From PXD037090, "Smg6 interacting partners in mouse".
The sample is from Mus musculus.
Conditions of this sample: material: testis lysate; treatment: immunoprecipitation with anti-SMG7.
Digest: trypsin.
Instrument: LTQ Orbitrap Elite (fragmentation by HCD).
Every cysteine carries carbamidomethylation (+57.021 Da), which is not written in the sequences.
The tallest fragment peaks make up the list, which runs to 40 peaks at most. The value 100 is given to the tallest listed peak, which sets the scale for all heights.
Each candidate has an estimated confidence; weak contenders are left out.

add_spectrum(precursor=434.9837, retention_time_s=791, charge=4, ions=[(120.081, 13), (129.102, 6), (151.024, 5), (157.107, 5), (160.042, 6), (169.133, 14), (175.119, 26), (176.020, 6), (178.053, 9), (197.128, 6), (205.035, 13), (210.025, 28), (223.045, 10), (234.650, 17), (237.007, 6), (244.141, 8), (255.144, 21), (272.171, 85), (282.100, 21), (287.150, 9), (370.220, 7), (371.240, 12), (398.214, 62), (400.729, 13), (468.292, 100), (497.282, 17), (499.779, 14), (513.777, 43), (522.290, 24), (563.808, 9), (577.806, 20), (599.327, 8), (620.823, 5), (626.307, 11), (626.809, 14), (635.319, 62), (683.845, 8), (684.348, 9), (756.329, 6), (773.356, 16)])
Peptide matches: {"RSPGVFRPEQDPVPR": "very high"}
Elemental formula: C76H121N25O22; Explained intensity: 73%; Bond coverage: 10 of 14; Taxon: Mus musculus; Stretches of unproven order: R1-S2, P3-G4, F6-R7, P8-E9
Ion assignments: immonium F = 120.081, y1-H2O+ = 157.107, int PV-CO = 169.133, y1+ = 175.119, int PV = 197.128, y4++ = 234.650, b2+ = 244.141, y2-NH3+ = 255.144, y2+ = 272.171, a4+ = 370.220, y3+ = 371.240, b4+ = 398.214, b7++ = 400.729, y4+ = 468.292, b5+ = 497.282, b9++ = 513.777, b10++ = 577.806, y10++ = 620.823, b11-NH3++ = 626.809, b11++ = 635.319, b12++ = 683.845, b12++ iso1 = 684.348